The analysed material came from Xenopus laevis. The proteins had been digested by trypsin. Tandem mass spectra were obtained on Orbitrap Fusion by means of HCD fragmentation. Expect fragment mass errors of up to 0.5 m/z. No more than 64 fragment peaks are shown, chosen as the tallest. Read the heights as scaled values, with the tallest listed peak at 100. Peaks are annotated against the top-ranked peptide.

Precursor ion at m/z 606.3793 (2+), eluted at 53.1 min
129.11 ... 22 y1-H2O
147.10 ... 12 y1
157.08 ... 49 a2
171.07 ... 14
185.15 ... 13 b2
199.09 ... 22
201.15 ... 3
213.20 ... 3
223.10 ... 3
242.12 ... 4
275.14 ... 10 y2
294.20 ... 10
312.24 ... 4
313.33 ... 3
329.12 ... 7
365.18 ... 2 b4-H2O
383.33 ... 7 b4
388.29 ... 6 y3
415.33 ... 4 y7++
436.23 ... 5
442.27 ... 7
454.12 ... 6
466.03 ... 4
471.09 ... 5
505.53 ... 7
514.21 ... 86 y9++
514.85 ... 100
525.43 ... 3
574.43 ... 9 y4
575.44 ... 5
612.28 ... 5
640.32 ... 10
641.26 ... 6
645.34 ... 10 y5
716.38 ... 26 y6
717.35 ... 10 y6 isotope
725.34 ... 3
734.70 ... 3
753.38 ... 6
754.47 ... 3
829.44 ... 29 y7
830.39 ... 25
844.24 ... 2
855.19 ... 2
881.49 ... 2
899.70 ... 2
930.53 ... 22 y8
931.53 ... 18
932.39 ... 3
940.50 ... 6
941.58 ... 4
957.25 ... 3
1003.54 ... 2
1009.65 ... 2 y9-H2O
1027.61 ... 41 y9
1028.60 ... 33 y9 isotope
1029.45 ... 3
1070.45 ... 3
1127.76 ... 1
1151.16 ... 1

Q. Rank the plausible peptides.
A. AIPTIAAWIKK
Conf.: 0.99

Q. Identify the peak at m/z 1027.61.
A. At m/z 1027.61 the ion is y9, which denotes the last 9 residues (PTIAAWIKK), charge 1+.

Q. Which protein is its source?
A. glutathione transferase (hpgds.S, Q7SZA7), residues 178 to 188; the same sequence is also encoded elsewhere (other genes: 2).